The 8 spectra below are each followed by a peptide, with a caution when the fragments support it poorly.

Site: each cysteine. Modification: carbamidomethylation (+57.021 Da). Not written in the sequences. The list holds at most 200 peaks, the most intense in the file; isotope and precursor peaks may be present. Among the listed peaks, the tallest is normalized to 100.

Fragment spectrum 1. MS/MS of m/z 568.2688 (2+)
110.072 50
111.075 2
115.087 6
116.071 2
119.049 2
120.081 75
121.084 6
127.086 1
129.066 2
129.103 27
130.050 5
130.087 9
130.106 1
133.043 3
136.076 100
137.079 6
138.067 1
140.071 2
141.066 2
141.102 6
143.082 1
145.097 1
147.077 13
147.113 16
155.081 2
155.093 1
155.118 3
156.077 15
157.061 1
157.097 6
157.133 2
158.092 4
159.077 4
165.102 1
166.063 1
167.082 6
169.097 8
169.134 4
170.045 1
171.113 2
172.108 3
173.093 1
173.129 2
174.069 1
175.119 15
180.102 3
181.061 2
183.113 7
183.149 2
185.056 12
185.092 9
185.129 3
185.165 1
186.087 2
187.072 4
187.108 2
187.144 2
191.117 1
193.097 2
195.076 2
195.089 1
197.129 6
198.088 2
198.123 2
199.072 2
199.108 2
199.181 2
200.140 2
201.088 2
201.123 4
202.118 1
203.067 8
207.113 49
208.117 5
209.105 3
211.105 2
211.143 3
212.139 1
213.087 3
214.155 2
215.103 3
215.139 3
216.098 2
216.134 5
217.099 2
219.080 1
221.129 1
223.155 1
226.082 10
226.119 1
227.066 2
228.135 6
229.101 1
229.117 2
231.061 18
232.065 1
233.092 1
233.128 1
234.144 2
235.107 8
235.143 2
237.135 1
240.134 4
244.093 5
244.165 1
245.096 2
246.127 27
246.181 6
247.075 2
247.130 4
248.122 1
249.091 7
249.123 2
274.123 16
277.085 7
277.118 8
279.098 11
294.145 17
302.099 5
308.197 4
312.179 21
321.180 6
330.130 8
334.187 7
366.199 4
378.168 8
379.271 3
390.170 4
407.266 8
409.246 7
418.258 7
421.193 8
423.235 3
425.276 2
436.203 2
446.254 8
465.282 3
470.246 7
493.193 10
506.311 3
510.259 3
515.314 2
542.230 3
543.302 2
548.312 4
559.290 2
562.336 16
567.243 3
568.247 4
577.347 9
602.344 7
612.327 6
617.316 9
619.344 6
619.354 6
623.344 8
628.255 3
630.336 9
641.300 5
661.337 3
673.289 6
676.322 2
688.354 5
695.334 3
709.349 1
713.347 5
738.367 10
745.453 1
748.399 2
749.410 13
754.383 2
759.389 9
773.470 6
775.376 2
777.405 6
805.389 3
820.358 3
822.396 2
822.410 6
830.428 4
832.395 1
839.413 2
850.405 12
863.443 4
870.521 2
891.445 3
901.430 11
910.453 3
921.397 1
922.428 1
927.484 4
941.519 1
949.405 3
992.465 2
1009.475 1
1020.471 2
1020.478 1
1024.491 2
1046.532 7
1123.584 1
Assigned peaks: 129.103 (y1-H2O+) | 130.087 (y1-NH3+) | 130.106 (y1-H2O+ isotope) | 136.076 (Imm-Y) | 137.079 (Imm-Y isotope) | 147.113 (y1+) | 207.113 (a2+) | 208.117 (a2+ isotope) | 235.107 (b2+) | 246.181 (y2+) | 312.179 (y5++) | 330.130 (int. DVD) | 378.168 (int. YDV) | 409.246 (y3+) | 493.193 (int. YDVD) | 623.344 (y5+) | 738.367 (y6+) | 901.430 (y7+)
Peptide: AYYDVDYVK
Probability correct: 80%

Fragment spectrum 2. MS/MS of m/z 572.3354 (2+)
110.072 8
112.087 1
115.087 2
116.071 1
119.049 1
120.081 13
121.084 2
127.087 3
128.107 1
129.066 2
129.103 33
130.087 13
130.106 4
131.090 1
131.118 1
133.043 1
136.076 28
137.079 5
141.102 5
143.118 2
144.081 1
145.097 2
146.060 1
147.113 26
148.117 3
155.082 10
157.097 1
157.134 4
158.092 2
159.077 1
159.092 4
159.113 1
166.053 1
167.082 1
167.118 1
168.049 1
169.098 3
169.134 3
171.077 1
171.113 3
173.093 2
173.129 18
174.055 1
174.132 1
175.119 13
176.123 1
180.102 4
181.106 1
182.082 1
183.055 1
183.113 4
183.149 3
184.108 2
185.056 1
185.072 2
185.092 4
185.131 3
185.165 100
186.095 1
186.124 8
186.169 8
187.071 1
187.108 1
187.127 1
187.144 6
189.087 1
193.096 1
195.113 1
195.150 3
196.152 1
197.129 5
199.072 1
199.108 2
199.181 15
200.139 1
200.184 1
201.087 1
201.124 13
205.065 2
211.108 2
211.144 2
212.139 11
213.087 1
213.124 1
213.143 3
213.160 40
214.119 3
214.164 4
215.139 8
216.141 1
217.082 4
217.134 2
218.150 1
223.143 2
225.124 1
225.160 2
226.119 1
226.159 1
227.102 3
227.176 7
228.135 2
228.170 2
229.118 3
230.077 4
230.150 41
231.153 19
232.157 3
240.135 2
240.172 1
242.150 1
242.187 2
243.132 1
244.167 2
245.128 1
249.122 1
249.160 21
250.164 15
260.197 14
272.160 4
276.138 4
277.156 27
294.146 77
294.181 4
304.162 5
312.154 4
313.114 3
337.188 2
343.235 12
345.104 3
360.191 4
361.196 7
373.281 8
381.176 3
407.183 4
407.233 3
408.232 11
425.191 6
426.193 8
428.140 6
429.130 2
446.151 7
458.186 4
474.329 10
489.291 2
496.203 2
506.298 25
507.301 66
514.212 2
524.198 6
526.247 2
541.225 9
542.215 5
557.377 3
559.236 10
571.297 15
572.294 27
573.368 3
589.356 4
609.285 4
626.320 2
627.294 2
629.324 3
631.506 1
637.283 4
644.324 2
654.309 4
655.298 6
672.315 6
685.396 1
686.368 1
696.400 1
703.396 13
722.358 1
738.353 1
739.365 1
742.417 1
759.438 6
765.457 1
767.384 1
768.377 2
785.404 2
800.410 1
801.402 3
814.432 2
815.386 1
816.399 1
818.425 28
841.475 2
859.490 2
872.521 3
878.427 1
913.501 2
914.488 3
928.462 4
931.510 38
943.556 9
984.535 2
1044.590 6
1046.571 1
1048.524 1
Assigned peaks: 129.103 (y1-H2O+) | 130.087 (y1-NH3+) | 130.106 (y1-H2O+ isotope) | 131.090 (y1-NH3+ isotope) | 147.113 (y1+) | 148.117 (y1+ isotope) | 185.165 (a2+) | 186.169 (a2+ isotope) | 195.150 (b2-H2O+) | 213.160 (b2+) | 214.164 (b2+ isotope) | 242.187 (y2-H2O+) | 260.197 (y2+) | 345.104 (int. N(+0.98)ND) | 373.281 (y3+) | 446.151 (int. N(+0.98)NDT) | 458.186 (int. LN(+0.98)ND) | 474.329 (y4+) | 589.356 (y5+) | 686.368 (y6-NH3+) | 703.396 (y6+) | 800.410 (y7-H2O+) | 801.402 (y7-NH3+) | 818.425 (y7+) | 913.501 (y8-H2O+) | 914.488 (y8-NH3+) | 931.510 (y8+) | 1044.590 (y9+)
Peptide: VLLN(+0.98)NDTLLK
Probability correct: 98%
Modified residues: deamidation on N4; Calculated monoisotopic mass: 1142.6547 Da; Residues the ladder does not order: none

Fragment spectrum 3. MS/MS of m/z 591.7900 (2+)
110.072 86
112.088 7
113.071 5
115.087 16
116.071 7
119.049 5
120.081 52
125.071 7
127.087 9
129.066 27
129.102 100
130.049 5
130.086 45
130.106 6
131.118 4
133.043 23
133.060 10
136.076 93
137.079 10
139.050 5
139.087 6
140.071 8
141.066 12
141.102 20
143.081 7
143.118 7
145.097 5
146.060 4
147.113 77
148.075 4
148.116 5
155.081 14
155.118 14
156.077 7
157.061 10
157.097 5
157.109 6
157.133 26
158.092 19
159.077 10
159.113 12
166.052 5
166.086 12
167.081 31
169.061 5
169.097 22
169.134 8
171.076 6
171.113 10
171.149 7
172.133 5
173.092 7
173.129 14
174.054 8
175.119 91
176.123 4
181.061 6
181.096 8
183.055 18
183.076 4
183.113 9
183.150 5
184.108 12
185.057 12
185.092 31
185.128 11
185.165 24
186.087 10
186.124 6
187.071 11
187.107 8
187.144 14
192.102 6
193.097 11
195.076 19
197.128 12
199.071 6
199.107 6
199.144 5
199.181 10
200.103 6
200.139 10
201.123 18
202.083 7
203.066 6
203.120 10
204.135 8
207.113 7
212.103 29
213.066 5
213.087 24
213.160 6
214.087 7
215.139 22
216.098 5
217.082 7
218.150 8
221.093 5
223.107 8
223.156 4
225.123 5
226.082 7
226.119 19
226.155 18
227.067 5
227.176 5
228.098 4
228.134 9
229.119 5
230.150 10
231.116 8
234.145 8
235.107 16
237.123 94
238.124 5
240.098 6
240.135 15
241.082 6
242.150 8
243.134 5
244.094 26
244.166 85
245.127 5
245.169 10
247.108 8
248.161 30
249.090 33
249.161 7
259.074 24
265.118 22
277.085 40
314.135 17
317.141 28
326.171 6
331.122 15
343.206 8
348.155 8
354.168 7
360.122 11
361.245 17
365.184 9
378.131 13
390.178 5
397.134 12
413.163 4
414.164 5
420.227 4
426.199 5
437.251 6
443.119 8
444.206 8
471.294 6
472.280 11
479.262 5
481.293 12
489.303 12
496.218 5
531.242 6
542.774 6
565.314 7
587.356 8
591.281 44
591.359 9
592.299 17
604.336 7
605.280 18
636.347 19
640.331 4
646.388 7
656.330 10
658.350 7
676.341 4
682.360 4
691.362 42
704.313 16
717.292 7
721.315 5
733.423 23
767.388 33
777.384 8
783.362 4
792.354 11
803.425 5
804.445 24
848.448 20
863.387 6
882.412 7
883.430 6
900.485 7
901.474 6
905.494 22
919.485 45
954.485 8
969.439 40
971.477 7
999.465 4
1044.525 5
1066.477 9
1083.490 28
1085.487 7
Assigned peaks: 129.102 (y1-H2O+) | 130.086 (y1-NH3+) | 130.106 (y1-H2O+ isotope) | 147.113 (y1+) | 148.116 (y1+ isotope) | 213.087 (b2-CH4SO+) | 230.150 (y2-H2O+) | 248.161 (y2+) | 249.090 (a2+) | 249.161 (y2+ isotope) | 259.074 (b2-H2O+) | 277.085 (b2+) | 314.135 (b3-CH4SO+) | 360.122 (b3-H2O+) | 361.245 (y3+) | 378.131 (b3+) | 471.294 (y4-H2O+) | 472.280 (y4-NH3+) | 489.303 (y4+) | 604.336 (y5+) | 691.362 (y6+) | 804.445 (y7+) | 905.494 (y8+)
Peptide: M(+15.99)ETLSDQLTK via the M+1 peak
Probability correct: 99%
Modified residues: oxidation on M1; Calculated monoisotopic mass: 1180.5646 Da; Residues the ladder does not order: M1-E2

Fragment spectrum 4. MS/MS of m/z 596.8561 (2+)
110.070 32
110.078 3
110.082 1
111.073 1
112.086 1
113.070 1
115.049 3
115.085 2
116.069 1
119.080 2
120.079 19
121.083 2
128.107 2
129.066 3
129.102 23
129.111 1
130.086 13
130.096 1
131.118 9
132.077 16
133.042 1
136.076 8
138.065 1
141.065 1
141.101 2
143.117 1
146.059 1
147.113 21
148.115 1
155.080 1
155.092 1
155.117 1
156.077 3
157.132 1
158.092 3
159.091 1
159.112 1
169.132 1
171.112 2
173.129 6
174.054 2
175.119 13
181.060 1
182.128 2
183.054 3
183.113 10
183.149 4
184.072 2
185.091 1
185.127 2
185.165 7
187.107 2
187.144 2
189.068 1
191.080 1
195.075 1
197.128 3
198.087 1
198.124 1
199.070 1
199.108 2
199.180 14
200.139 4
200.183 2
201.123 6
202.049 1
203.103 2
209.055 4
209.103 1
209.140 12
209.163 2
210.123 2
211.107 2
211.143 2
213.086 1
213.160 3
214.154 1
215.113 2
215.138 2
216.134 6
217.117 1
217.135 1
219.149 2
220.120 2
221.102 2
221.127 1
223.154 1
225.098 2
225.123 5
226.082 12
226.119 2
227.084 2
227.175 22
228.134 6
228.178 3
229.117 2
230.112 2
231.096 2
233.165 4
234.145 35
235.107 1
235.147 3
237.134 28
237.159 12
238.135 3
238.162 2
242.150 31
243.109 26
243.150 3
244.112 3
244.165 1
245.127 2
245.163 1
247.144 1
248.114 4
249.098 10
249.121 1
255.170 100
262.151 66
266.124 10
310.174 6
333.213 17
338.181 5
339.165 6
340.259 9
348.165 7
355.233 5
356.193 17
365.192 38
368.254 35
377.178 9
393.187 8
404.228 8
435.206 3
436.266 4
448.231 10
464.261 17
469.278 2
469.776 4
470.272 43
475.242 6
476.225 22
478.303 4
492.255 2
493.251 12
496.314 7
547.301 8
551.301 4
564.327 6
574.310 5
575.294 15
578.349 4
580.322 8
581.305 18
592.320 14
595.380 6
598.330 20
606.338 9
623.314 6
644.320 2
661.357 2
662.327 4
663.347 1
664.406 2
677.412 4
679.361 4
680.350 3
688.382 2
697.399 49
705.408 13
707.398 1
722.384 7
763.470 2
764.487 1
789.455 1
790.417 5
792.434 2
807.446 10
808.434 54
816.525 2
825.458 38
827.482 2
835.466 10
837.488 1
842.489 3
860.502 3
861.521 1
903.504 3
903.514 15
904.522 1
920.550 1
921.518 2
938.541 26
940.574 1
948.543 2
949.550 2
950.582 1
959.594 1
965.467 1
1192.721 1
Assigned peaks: 110.070 (Imm-H) | 111.073 (Imm-H isotope) | 129.102 (y1-H2O+) | 130.086 (y1-NH3+) | 147.113 (y1+) | 148.115 (y1+ isotope) | 159.112 (int. VS-CO) | 187.107 (int. VS) | 200.139 (int. QV-CO) | 209.140 (int. HV-CO) | 214.154 (int. LQ-CO) | 216.134 (y2-H2O+) | 217.117 (y2-NH3+) | 217.135 (y2-H2O+ isotope) | 227.175 (a2+) | 228.134 (int. QV) | 228.178 (a2+ isotope) | 234.145 (y2+) | 235.147 (y2+ isotope) | 237.134 (int. HV) | 237.159 (b2-H2O+) | 238.135 (int. HV isotope) | 238.162 (b2-H2O+ isotope) | 242.150 (int. LQ) | 255.170 (b2+) | 266.124 (int. QH) | 333.213 (y3+) | 340.259 (a3+) | 355.233 (int. LLQ) | 356.193 (int. QVQ) | 365.192 (int. VQH) | 368.254 (b3+) | 404.228 (y7-H2O++) | 464.261 (int. VQHV) | 469.278 (int. LQVQ) | 469.776 (y8++) | 470.272 (y4+) | 478.303 (b4-H2O+) | 493.251 (int. QVQH) | 496.314 (b4+) | 578.349 (b5-NH3+) | 580.322 (y5-H2O+) | 581.305 (y5-NH3+) | 697.399 (y6+) | 807.446 (y7-H2O+) | 808.434 (y7-NH3+) | 825.458 (y7+) | 842.489 (b7-H2O+) | 860.502 (b7+) | 921.518 (y8-NH3+) | 938.541 (y8+)
Peptide: (+27.99)-LLLQVQHVSK
Probability correct: 85%
Modified residues: formylation on the N-terminus; Calculated monoisotopic mass: 1191.6976 Da; Residues the ladder does not order: L1-L2, V5-Q6

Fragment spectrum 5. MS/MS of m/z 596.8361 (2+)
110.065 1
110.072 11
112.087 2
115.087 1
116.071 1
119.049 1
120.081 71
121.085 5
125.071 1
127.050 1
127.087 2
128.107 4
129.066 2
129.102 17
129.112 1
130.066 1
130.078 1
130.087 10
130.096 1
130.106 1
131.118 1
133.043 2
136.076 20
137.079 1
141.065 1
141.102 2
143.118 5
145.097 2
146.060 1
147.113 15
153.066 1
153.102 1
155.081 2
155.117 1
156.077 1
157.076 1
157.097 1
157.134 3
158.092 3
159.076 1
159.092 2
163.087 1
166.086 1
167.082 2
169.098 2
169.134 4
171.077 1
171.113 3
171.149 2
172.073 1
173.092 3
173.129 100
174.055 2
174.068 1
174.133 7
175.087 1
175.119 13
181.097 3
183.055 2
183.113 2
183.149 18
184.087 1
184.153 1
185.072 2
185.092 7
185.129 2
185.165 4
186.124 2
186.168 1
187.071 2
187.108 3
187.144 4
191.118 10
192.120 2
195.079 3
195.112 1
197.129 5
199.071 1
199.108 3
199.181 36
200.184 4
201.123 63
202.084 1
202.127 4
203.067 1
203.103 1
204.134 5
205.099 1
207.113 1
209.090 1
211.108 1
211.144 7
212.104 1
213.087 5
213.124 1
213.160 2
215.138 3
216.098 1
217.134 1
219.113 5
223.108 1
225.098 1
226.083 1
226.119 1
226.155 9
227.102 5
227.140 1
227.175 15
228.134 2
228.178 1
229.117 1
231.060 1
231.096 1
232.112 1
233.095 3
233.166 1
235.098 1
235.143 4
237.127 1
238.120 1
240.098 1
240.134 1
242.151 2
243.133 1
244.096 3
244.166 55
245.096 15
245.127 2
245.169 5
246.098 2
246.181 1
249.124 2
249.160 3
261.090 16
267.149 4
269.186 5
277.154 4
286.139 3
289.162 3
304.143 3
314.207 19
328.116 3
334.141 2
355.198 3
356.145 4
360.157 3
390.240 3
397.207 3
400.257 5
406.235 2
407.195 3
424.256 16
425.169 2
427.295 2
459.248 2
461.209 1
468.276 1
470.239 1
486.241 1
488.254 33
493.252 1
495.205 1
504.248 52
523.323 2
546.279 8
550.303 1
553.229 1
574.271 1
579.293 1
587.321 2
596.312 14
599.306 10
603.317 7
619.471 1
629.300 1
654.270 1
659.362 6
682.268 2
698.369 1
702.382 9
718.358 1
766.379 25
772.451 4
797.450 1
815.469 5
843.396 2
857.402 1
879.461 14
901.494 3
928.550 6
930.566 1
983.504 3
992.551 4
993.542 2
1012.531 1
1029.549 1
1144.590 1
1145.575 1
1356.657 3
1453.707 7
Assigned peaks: 129.102 (y1-H2O+) | 130.087 (y1-NH3+) | 136.076 (Imm-Y) | 137.079 (Imm-Y isotope) | 147.113 (y1+) | 169.134 (int. VP-CO) | 173.129 (a2+) | 174.133 (a2+ isotope) | 183.113 (b2-H2O+) | 197.129 (int. VP) | 199.181 (int. II-CO) | 200.184 (int. II-CO isotope) | 201.123 (b2+) | 202.127 (b2+ isotope) | 226.155 (y2-H2O+) | 227.140 (y2-NH3+) | 227.175 (int. II) | 228.178 (int. II isotope) | 233.095 (int. PM(+31.99)-CO) | 244.166 (y2+) | 245.169 (y2+ isotope) | 249.160 (int. IY-CO) | 261.090 (int. PM(+31.99)) | 277.154 (int. IY) | 314.207 (b3+) | 360.157 (int. VPM(+31.99)) | 390.240 (int. IIY) | 407.195 (y3+) | 427.295 (b4+) | 486.241 (y4-H2O+) | 504.248 (y4+) | 603.317 (y5+) | 766.379 (y6+) | 879.461 (y7+) | 992.551 (y8+)
Peptide: SIIIYVPM(+31.99)PK
Probability correct: 90%
Modified residues: dioxidation on M8; Calculated monoisotopic mass: 1191.6573 Da; Residues the ladder does not order: S1-I2

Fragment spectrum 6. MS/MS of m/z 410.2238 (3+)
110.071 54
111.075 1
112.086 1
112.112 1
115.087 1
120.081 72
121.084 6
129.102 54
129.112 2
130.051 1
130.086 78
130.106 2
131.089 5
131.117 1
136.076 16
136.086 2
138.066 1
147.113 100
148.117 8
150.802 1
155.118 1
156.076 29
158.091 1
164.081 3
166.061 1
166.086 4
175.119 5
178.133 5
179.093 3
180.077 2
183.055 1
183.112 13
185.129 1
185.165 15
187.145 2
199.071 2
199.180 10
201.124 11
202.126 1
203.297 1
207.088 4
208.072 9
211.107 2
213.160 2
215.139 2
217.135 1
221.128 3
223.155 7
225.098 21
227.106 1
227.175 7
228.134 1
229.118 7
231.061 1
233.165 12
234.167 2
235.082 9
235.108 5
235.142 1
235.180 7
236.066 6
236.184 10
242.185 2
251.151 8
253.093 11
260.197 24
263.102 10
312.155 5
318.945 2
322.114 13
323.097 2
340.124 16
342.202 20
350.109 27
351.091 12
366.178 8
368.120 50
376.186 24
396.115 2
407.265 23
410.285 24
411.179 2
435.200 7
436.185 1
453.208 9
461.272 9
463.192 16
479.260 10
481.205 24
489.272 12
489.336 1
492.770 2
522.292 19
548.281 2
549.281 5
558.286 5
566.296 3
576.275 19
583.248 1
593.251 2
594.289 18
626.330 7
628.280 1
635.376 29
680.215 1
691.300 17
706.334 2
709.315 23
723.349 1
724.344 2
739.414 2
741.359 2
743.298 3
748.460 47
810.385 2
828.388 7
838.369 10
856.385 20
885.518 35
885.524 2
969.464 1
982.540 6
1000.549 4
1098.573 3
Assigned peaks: 110.071 (Imm-H) | 111.075 (Imm-H isotope) | 120.081 (Imm-F) | 121.084 (Imm-F isotope) | 129.102 (y1-H2O+) | 130.086 (y1-NH3+) | 131.089 (y1-NH3+ isotope) | 147.113 (y1+) | 148.117 (y1+ isotope) | 199.180 (int. LL-CO) | 201.124 (a2+) | 202.126 (a2+ isotope) | 211.107 (b2-H2O+) | 223.155 (int. HL-CO) | 225.098 (int. N(+0.98)H-CO) | 227.175 (int. LL) | 229.118 (b2+) | 231.061 (int. DN(+0.98)) | 235.108 (int. DF-CO) | 242.185 (y2-H2O+) | 251.151 (int. HL) | 253.093 (int. N(+0.98)H) | 260.197 (y2+) | 263.102 (int. DF) | 342.202 (int. LLD) | 366.178 (int. N(+0.98)HL) | 368.120 (int. DN(+0.98)H) | 376.186 (int. LDF) | 407.265 (y3+) | 453.208 (a4+) | 463.192 (b4-H2O+) | 479.260 (int. N(+0.98)HLL) | 481.205 (b4+) | 489.272 (int. LLDF) | 522.292 (y4+) | 549.281 (y9-H2O++) | 558.286 (y9++) | 566.296 (a5+) | 576.275 (b5-H2O+) | 594.289 (b5+) | 635.376 (y5+) | 748.460 (y6+) | 885.518 (y7+) | 969.464 (b8+) | 982.540 (y8-H2O+) | 1000.549 (y8+)
Peptide: LDN(+0.98)HLLDFIK
Probability correct: 98%
Modified residues: deamidation on N3; Calculated monoisotopic mass: 1227.6499 Da; Residues the ladder does not order: none

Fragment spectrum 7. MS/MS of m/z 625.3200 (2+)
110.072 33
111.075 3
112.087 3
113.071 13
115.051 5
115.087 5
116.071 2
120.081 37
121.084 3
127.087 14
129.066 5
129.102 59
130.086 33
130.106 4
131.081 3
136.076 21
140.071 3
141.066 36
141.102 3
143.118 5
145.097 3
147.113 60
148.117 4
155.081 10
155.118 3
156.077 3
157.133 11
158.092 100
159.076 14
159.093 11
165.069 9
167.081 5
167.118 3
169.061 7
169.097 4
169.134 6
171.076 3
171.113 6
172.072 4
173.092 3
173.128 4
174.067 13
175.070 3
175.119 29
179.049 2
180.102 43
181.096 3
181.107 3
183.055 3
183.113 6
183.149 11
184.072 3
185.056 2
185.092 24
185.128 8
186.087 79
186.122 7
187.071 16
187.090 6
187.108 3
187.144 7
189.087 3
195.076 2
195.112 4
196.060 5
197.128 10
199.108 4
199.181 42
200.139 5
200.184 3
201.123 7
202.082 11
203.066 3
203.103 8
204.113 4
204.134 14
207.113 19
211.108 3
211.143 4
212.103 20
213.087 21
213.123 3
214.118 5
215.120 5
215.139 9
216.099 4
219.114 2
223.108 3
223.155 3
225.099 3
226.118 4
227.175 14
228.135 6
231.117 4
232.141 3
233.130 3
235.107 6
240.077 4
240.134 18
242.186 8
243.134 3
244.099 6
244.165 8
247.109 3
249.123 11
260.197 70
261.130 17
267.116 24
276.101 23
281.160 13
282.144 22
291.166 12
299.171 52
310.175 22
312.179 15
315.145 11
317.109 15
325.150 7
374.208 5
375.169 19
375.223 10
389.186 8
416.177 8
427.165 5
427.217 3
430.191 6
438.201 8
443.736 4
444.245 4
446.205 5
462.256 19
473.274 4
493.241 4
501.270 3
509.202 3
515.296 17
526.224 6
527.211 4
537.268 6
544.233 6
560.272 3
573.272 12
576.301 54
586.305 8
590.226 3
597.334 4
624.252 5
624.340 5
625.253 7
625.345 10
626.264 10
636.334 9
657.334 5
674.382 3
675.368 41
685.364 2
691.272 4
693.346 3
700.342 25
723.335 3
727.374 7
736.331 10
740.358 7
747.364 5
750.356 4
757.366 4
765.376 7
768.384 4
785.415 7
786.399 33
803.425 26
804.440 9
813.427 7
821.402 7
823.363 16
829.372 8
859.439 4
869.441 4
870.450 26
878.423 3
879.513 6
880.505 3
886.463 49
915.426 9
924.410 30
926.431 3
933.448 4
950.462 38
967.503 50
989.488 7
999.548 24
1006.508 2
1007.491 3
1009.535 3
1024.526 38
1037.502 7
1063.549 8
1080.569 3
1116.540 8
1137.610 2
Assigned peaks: 129.102 (y1-H2O+) | 130.086 (y1-NH3+) | 130.106 (y1-H2O+ isotope) | 147.113 (y1+) | 148.117 (y1+ isotope) | 158.092 (a2+) | 169.061 (b2-NH3+) | 186.087 (b2+) | 187.090 (b2+ isotope) | 242.186 (y2-H2O+) | 260.197 (y2+) | 281.160 (b3-H2O+) | 282.144 (b3-NH3+) | 299.171 (b3+) | 317.109 (int. NSD) | 375.169 (int. M(+15.99)QV) | 375.223 (y3+) | 389.186 (int. LM(+15.99)Q) | 416.177 (int. VNSD) | 430.191 (int. NSDL) | 444.245 (y4-H2O+) | 446.205 (b4+) | 462.256 (y4+) | 576.301 (y5+) | 675.368 (y6+) | 785.415 (y7-H2O+) | 786.399 (y7-NH3+) | 803.425 (y7+) | 886.463 (y8-CH4SO+) | 950.462 (y8+) | 999.548 (y9-CH4SO+) | 1063.549 (y9+)
Peptide: NALM(+15.99)QVNSDLK via the M+1 peak
Probability correct: 99%
Modified residues: oxidation on M4; Calculated monoisotopic mass: 1247.6180 Da; Residues the ladder does not order: N1-A2

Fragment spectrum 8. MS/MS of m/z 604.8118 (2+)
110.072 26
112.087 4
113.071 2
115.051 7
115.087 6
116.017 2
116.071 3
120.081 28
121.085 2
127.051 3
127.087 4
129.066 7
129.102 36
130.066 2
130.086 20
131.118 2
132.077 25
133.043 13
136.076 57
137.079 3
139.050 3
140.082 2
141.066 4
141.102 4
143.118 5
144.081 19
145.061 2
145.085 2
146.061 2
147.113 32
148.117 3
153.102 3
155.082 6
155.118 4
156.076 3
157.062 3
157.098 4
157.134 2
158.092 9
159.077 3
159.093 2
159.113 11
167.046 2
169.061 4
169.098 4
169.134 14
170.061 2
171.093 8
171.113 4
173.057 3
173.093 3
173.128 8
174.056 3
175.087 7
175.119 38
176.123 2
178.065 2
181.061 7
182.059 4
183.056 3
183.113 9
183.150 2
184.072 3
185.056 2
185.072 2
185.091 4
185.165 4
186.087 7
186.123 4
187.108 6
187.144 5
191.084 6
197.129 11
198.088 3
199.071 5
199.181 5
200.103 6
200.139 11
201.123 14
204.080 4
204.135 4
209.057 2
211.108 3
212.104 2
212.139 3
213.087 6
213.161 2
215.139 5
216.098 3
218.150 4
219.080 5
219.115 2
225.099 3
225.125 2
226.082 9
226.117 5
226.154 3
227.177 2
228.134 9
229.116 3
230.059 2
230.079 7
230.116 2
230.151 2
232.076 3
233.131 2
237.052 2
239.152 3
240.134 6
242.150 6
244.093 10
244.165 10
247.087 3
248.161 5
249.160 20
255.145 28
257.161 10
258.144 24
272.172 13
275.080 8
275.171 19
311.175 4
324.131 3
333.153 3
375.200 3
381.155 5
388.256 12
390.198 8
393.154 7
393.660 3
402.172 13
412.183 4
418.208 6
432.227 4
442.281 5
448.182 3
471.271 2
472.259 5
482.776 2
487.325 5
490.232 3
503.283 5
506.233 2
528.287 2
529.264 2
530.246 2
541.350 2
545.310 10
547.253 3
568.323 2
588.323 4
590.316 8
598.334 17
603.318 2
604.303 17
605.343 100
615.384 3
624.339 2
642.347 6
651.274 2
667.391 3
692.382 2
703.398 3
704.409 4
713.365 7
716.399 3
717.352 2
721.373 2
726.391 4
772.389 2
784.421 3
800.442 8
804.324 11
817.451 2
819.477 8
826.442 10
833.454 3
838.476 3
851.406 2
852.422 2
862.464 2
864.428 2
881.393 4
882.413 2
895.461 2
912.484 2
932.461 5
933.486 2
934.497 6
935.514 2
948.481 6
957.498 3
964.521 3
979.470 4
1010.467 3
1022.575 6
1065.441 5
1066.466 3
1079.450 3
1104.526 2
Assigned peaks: 129.102 (y1-H2O+) | 130.086 (y1-NH3+) | 136.076 (Imm-Y) | 137.079 (Imm-Y isotope) | 147.113 (y1+) | 148.117 (y1+ isotope) | 249.160 (a2+) | 257.161 (y2-H2O+) | 258.144 (y2-NH3+) | 275.171 (y2+) | 390.198 (y3+) | 503.283 (y4+) | 590.316 (y5+) | 703.398 (y6+) | 932.461 (y8+)
Peptide: IYDNISIDQK
Probability correct: 99%
Modified residues: none; Calculated monoisotopic mass: 1207.6085 Da; Residues the ladder does not order: I1-Y2, D3-N4

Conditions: Species in the dataset: Spodoptera frugiperda and Trichoplusia ni. The sample was digested using trypsin. These are deconvoluted peaks, so an ion of higher charge, the precursor included, can appear at its 1+ m/z.